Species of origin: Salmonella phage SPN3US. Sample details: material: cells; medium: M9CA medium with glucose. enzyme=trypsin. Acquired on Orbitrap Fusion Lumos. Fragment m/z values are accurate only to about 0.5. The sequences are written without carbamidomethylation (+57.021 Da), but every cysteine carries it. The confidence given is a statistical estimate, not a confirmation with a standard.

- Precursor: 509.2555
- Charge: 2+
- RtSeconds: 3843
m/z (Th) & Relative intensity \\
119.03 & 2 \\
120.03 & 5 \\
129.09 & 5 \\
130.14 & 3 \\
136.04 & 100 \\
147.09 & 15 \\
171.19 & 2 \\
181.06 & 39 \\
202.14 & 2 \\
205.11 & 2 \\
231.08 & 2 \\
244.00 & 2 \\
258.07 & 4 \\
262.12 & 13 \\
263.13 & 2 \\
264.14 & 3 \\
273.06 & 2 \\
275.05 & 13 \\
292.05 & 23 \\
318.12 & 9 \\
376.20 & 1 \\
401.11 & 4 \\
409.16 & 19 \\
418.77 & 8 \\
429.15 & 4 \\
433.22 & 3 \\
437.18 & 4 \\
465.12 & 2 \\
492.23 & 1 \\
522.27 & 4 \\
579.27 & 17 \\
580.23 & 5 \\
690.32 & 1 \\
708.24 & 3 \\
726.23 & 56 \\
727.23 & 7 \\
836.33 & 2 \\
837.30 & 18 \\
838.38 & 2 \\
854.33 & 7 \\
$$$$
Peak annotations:
ion	m/z
y1	147.09
y2	262.12
y3	409.16
y4	522.27
y5	579.27
y6	726.23
b2	292.05
y1-H2O	129.09
y2-H2O	244.00
y6-H2O	708.24
y7-H2O	836.33
y7-NH3	837.30
y7-H2O²⁺	418.77
b2-NH3	275.05
a2	264.14
immonium F	120.03
y5 iso1	580.23
y6 iso1	727.23
y7-NH3 iso1	838.38
Sequences that fit:
* YQFGLFDK	99%
Molecular formula: C50H68N10O13
Monoisotopic mass: 1016.4967 Da
Share of listed intensity explained: 53%
Observed mass: 1016.496 Da